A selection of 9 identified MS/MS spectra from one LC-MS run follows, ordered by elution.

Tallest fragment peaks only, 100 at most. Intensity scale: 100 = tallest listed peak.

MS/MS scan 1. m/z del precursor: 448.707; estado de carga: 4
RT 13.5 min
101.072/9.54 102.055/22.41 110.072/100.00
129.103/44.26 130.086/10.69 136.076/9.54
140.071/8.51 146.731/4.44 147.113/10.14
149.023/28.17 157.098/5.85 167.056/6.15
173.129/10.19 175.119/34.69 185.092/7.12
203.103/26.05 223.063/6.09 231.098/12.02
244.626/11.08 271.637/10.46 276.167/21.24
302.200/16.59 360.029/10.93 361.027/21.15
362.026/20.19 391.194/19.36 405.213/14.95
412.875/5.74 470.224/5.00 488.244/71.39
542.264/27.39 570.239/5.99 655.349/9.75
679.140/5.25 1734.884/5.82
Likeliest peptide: TEEDQHM[Oxidation]LHLHETR (prob. 90%)
Mods: oxidation on M7
Calculated mass: 1790.8006 Da
From protein: Uncharacterized protein (PHATRDRAFT_45022, B7FVB5)
Observed mass: 1790.799 Da
What each peak is:
ion	m/z
immonium Q	101.072
immonium E	102.055
immonium H	110.072
y1	175.119
a2	203.103
b2	231.098
y4^2	271.637
y2	276.167
y3	405.213
y4	542.264
y5	655.349

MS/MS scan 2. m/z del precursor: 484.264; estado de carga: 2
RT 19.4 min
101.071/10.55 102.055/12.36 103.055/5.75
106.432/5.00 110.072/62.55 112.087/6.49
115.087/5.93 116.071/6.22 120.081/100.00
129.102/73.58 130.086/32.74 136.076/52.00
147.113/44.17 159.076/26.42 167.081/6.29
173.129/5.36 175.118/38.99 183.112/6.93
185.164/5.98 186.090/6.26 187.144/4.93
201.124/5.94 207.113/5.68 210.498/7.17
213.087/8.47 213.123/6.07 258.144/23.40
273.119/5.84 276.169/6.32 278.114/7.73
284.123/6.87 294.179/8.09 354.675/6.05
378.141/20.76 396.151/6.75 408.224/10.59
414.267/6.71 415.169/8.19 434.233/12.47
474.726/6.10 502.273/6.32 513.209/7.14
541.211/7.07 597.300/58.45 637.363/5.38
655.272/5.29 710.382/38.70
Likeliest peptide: TGVIYATSR (prob. 99%)
Mods: none
Calculated mass: 966.5134 Da
From protein: Uncharacterized protein (PTTT1_LOCUS42233, A0A8J9STZ5)
Observed mass: 966.513 Da
What each peak is:
ion	m/z
immonium R-NH3	112.087
immonium Y	136.076
b2	159.076
y1	175.118
b3	258.144
y4	434.233
y5	597.300
y6	710.382

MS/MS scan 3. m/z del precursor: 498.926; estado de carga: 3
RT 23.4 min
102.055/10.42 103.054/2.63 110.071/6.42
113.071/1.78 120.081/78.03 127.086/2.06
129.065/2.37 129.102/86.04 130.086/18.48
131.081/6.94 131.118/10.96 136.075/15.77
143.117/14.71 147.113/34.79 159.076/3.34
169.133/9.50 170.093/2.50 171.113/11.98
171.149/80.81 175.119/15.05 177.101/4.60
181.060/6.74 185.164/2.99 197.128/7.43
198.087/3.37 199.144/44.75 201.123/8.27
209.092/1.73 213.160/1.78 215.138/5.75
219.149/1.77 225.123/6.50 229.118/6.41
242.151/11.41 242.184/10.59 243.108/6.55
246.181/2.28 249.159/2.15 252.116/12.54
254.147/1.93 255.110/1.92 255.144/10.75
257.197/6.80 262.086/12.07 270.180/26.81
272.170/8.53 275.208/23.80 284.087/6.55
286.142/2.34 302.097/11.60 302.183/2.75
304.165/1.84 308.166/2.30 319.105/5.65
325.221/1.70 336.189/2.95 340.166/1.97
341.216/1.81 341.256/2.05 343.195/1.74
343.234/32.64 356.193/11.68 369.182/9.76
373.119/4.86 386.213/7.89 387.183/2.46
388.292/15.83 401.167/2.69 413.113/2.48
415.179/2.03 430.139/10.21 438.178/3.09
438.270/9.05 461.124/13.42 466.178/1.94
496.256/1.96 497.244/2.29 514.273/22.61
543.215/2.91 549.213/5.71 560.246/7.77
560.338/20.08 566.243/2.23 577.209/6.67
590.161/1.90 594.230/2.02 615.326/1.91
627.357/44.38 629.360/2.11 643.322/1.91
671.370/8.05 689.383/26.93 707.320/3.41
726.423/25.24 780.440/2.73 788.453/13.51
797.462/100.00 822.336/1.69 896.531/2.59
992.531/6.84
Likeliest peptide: IQNM[Oxidation]GFVEGDIKK (prob. 99%)
Mods: oxidation on M4
Calculated mass: 1493.7548 Da
From protein: Photosynthesis system II assembly factor Ycf48/Hcf136-like domain-containing protein (PTTT1_LOCUS40653, A0A8J9SFF9)
Observed mass: 1493.756 Da
What each peak is:
ion	m/z
immonium E	102.055
immonium F	120.081
y1-H2O	129.102
y1-NH3	130.086
y1	147.113
b2-NH3	225.123
b2	242.151
y2-H2O	257.197
y2	275.208
internal-EGD-H2O	284.087
internal-VEG	286.142
internal-EGD	302.097
internal-GFV	304.165
internal-NM[Oxidation]G	319.105
y6-H2O^2	336.189
b3	356.193
y7-NH3^2	386.213
y3	388.292
internal-VEGD	401.167
internal-NM[Oxidation]GF	466.178
b5	560.246
y5	560.338
b6-CH4SO	643.322
y6-H2O	671.370
y6	689.383
b6	707.320
y7	788.453
y9	992.531

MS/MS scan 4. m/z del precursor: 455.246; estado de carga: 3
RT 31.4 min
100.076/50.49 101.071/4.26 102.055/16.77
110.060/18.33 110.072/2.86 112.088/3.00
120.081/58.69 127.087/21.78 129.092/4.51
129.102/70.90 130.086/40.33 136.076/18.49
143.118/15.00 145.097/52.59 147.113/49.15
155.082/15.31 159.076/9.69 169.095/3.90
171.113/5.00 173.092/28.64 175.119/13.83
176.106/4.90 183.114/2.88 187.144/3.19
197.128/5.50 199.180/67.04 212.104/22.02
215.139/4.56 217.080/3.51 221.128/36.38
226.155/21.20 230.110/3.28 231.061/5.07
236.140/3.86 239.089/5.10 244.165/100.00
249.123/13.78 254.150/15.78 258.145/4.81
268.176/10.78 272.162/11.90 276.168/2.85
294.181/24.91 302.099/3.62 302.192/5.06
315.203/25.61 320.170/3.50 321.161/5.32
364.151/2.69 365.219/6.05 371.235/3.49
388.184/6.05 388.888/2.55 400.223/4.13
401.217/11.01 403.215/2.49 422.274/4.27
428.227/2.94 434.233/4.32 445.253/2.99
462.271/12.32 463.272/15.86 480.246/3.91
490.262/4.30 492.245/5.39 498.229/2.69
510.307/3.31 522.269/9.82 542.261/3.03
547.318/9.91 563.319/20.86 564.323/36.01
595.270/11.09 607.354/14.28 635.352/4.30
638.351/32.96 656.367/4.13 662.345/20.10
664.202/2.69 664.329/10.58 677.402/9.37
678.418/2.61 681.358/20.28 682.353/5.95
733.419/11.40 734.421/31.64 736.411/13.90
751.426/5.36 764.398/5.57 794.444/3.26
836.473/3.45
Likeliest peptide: KRLEELDDAFK (prob. 99%)
Mods: none
Calculated mass: 1362.7143 Da
From protein: Succinate dehydrogenase [ubiquinone] iron-sulfur subunit, mitochondrial (SDH2, B7GA40)
Observed mass: 1362.716 Da
What each peak is:
ion	m/z
immonium E	102.055
immonium R-NH3	112.088
immonium F	120.081
y1-H2O	129.102
y1-NH3	130.086
y1	147.113
y3^2	183.114
b2-NH3	268.176
y2-H2O	276.168
y2	294.181
y3	365.219
b7-NH3^2	434.233
y4	480.246
b4-NH3	510.307
y5	595.270
b5	656.367

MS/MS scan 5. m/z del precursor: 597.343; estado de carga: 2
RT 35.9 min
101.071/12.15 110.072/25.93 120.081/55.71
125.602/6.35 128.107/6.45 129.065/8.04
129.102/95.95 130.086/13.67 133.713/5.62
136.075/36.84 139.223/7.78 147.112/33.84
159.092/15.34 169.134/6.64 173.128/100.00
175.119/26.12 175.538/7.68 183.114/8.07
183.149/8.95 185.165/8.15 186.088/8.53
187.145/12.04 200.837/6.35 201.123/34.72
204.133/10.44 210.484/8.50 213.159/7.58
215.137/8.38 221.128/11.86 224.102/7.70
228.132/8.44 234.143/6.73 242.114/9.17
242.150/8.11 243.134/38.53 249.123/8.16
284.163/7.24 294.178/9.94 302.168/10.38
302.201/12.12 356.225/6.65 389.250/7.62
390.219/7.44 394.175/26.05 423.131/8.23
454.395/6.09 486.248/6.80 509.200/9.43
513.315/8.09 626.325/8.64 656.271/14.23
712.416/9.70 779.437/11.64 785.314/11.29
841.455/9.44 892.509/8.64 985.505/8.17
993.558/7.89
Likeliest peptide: TVTLKEEVFK (prob. 99%)
Mods: none
Calculated mass: 1192.6703 Da
From protein: glutamine--tRNA ligase (PTTT1_LOCUS11366, A0A8J9X1D8)
Observed mass: 1192.671 Da
What each peak is:
ion	m/z
immonium F	120.081
y1-H2O	129.102
y1-NH3	130.086
y1	147.112
a2	173.128
b2-H2O	183.114
b2	201.123
b3-H2O	284.163
y2	294.178
b3	302.168
y6^2	390.219
y6	779.437
y7	892.509
y8	993.558

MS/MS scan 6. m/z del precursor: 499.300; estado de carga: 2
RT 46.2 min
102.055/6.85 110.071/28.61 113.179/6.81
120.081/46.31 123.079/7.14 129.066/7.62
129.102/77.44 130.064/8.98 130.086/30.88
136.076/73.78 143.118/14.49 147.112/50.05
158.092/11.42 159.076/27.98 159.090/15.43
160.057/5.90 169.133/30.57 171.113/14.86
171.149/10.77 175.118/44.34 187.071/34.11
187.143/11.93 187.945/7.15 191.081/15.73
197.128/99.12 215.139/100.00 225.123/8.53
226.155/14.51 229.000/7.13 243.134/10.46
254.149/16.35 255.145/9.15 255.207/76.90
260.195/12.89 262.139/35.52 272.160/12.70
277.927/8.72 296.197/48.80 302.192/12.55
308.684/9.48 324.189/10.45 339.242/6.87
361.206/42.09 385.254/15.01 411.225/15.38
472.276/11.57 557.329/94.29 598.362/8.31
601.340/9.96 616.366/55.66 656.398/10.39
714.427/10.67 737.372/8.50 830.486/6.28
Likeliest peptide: EIVVPVVDK (prob. 99%)
Mods: none
Calculated mass: 996.5855 Da
From protein: Uncharacterized protein (PHATRDRAFT_22919, B7G964)
Observed mass: 996.585 Da
What each peak is:
ion	m/z
a1	102.055
y1-H2O	129.102
y1-NH3	130.086
y1	147.112
a2	215.139
b2-H2O	225.123
b2	243.134
y2	262.139
internal-VVP	296.197
b3-H2O	324.189
y3	361.206
internal-PVVD	411.225
y5	557.329
y6	656.398

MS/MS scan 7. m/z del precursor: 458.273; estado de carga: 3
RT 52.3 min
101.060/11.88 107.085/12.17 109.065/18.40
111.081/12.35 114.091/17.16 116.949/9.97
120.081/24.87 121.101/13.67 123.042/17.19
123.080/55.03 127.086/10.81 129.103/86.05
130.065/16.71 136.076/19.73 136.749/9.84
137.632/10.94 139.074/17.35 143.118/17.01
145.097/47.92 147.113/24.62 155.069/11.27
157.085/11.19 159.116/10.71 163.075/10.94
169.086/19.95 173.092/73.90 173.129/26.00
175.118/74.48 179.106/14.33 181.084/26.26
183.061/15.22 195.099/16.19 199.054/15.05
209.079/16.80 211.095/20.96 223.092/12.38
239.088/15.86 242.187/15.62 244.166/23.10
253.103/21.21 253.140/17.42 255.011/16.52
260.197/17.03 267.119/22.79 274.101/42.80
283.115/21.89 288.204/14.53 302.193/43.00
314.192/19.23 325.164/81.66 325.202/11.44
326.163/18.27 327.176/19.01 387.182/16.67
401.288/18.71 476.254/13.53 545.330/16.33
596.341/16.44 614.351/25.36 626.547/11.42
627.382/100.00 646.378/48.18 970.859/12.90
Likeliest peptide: KIVGDTITDGILK (prob. 90%)
Mods: none
Calculated mass: 1371.7973 Da
From protein: Proline dehydrogenase (PTTT1_LOCUS7017, A0A8J9RZQ4)
Observed mass: 1371.797 Da
What each peak is:
ion	m/z
y1-H2O	129.103
y1	147.113
b2	242.187
y2	260.197
y5	545.330
b6-H2O	596.341
b6	614.351
y6	646.378

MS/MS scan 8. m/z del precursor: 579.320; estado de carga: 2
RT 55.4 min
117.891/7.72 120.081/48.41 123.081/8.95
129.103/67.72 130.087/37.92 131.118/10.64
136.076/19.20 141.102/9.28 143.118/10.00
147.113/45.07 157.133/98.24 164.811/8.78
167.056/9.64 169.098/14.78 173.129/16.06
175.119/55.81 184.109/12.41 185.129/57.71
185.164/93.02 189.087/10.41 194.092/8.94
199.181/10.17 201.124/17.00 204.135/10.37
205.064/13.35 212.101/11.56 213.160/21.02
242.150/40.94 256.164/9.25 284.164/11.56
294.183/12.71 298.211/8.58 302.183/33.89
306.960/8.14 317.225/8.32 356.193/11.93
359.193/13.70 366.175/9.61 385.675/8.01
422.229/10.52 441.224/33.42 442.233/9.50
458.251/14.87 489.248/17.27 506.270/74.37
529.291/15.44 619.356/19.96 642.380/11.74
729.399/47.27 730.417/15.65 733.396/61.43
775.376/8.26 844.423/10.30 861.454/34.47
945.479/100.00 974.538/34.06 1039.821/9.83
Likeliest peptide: LVSESIAPWR (prob. 99%)
Mods: none
Calculated mass: 1156.6241 Da
From protein: Uncharacterized protein (PTTT1_LOCUS38347, A0A8J9SAT1)
Observed mass: 1156.625 Da
What each peak is:
ion	m/z
y1	175.119
a2	185.164
b2	213.160
y3-NH3	441.224
y3	458.251
y4	529.291
y5	642.380
y6	729.399
y8	945.479
Probable second peptide in the scan: AILQNLPAYR/2 at m/z 579.84, with b2 185.129, b3 298.211, y4 506.270, y5 619.356, y6 733.396, y7 861.454, y8 974.538

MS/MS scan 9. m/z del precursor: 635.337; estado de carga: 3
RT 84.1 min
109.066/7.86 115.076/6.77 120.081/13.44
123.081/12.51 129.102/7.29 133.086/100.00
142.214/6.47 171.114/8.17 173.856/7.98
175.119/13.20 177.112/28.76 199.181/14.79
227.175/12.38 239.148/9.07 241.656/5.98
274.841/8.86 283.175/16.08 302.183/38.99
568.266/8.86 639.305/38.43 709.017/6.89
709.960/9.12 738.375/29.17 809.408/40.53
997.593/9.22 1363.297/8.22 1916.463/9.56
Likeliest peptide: ILVEPAC[Carbamidomethyl]GAALAVAYTER (prob. 90%)
Mods: carbamidomethylation on C7
Calculated mass: 1902.9873 Da
From protein: L-serine ammonia-lyase (PTTT1_LOCUS17573, A0A8J9SK00)
Observed mass: 1902.989 Da
What each peak is:
ion	m/z
y1	175.119
a2	199.181
b2	227.175
y4	568.266
y5	639.305
y6	738.375
y7	809.408

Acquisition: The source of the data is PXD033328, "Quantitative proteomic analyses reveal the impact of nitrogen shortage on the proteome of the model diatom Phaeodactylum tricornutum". Species: Phaeodactylum tricornutum. The study provides a reference proteome of the model diatom Phaeodactylum tricornutum under nitrogen shortage. Cells were grown for 7 days in triplicate flasks in nitrogen-rich (10N10P) or nitrate-free (00N10P) artificial seawater medium, and proteomes were compared by label-free quantitative proteomics. Sample details: strain: Pt1 CCMP2561; material: cells; time: 7 days. Enzyme: trypsin. Fragmentation by HCD; spectra measured on Q Exactive HF.